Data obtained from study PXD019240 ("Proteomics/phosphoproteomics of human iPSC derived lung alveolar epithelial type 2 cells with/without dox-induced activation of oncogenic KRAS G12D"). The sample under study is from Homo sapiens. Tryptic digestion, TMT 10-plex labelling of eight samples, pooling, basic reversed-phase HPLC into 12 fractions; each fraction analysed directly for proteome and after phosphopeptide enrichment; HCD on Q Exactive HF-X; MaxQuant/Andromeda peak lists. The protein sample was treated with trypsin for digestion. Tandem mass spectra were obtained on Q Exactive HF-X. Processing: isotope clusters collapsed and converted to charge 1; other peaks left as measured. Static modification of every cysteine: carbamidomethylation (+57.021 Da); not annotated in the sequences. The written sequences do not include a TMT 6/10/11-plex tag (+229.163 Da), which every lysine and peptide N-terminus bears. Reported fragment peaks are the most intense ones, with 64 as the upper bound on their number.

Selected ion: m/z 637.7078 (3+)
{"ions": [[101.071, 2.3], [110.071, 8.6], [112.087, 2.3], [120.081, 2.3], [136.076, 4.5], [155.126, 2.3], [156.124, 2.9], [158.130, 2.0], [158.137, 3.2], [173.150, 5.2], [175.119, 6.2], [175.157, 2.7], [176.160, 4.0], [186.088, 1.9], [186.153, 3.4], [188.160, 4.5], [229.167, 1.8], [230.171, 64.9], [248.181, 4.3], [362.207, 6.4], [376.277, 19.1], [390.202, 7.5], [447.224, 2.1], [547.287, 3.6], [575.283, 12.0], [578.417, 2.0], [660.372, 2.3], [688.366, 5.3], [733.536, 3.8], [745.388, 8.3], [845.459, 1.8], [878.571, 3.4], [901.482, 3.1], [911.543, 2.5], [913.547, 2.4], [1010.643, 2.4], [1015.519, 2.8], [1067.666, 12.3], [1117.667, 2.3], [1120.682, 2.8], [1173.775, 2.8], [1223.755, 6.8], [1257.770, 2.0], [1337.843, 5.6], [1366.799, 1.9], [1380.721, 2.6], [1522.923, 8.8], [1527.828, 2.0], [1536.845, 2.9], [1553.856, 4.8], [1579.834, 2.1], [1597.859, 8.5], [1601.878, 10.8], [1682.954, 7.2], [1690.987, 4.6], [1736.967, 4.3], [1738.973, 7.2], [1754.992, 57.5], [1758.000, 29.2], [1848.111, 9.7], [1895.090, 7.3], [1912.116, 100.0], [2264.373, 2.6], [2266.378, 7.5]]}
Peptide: CGQLGVGNYKK - 0.99
PTMs: only the fixed ones
Elemental formula: C76[13C]12H146N19[15N]3O22S
Theoretical neutral mass: 1910.1016 Da
Precursor error: -0.0 ppm
Matched intensity: 32%
Cleavages seen: 10 of 10
Species: Homo sapiens
Neutral mass: 1910.102 Da
Interpreted peaks:
y1 +K	376.277
y2 +K	733.536
y4 +NY	1010.643
y5 +G	1067.666
y7 +GV	1223.755
b1 +C	390.202
b2 +G	447.224
b3 +Q	575.283
b4 +L	688.366
b5 +G	745.388
b7 +VG	901.482
b8 +N	1015.519
a1	362.207
a3	547.287
a4	660.372
Q immonium	101.071
Y immonium	136.076
intact tag	230.171